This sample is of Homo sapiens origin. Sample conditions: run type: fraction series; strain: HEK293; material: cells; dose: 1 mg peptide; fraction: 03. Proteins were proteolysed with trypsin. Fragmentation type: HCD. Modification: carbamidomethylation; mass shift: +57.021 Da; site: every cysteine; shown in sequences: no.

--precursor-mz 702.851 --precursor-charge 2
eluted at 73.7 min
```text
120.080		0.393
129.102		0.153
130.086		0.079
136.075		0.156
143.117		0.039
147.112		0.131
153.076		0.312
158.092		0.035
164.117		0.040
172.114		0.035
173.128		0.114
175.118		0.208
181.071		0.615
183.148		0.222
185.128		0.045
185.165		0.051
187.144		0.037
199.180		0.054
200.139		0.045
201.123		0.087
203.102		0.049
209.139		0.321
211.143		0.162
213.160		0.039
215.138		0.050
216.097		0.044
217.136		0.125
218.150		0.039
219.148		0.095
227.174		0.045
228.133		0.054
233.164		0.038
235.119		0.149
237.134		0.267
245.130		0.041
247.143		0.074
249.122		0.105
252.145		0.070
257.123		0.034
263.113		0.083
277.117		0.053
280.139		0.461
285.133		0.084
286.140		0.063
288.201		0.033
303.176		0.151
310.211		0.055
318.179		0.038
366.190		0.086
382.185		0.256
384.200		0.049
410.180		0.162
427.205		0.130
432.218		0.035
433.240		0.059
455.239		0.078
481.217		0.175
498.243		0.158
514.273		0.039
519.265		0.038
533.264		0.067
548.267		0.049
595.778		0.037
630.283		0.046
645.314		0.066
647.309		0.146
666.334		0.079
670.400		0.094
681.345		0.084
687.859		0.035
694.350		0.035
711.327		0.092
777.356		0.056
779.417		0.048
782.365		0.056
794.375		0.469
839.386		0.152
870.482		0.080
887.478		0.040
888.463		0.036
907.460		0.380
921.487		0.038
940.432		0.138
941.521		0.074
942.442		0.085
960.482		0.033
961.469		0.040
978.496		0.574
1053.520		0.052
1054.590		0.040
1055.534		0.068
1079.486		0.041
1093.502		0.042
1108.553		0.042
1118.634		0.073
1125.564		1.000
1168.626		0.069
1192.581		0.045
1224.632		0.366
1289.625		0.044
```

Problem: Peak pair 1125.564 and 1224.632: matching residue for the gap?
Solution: The match is valine (V): gap 99.068, residue mass 99.068.

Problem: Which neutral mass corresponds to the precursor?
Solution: 1403.687 Da, which is the difference m/z − 1.00728 multiplied by 2.

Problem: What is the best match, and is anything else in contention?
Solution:
#1 [Carbamyl]-HVFAIFNTEQR - near certain, 99%

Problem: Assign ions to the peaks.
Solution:
120.080  immonium F
153.076  a1
158.092  y1-NH3
175.118  y1
181.071  b1
185.128  internal-AI
216.097  internal-NT
219.148  internal-VF-CO
247.143  internal-VF
252.145  a2
280.139  b2
303.176  y2
318.179  internal-VFA
427.205  b3
432.218  y3
498.243  b4
533.264  y4
630.283  y5-NH3
647.309  y5
777.356  y6-NH3
794.375  y6
907.460  y7
960.482  y8-H2O
961.469  y8-NH3
978.496  y8
1125.564  y9
1224.632  y10

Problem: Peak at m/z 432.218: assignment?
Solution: m/z 432.218 is labelled y3, which refers to the last 3 residues (EQR), charge 1+.

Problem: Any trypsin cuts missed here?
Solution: It has none.